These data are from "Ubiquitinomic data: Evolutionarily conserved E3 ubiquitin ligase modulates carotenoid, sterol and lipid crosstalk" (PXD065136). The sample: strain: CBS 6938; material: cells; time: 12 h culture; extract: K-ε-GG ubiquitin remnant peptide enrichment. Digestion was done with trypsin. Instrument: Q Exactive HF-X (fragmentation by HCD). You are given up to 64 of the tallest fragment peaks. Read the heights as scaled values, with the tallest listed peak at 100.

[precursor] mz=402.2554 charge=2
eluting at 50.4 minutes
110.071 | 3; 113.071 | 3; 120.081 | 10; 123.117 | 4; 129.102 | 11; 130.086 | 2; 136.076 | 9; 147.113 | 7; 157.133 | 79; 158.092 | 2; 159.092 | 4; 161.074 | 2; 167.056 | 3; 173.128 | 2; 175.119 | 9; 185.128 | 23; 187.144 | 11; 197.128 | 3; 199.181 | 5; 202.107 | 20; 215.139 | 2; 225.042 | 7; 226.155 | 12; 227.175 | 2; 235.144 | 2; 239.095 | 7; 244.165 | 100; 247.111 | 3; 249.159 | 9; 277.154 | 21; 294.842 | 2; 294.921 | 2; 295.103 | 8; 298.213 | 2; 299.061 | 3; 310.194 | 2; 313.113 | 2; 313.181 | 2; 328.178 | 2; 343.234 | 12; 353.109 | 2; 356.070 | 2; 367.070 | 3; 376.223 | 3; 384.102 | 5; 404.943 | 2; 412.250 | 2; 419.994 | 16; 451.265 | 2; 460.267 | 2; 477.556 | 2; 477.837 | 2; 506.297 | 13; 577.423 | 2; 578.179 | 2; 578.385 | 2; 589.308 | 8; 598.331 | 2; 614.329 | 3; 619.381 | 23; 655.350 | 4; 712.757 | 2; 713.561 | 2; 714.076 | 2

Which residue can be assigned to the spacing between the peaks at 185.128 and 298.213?
A residue mass of 113.084, that of leucine or isoleucine (L/I), matches the observed gap of 113.085.

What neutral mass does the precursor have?
(m/z − 1.00728) × 2 = 802.496 Da.

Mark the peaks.
y(1) = 147.113; y(2) = 244.165; y(3) = 343.234; y(4) = 506.297; y(5) = 619.381; y(5)(2+) = 310.194; b(2) = 185.128; b(3) = 298.213; y(1)-H2O = 129.102; y(1)-NH3 = 130.086; y(2)-H2O = 226.155; a(2) = 157.133; internal VP = 197.128; internal II-CO = 199.181; internal II = 227.175; internal IY-CO = 249.159; internal IY = 277.154; internal IYV = 376.223; Y immonium = 136.076

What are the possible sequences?
AIIYVPK - highly likely

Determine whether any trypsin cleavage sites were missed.
None.

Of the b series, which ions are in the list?
b2 and b3.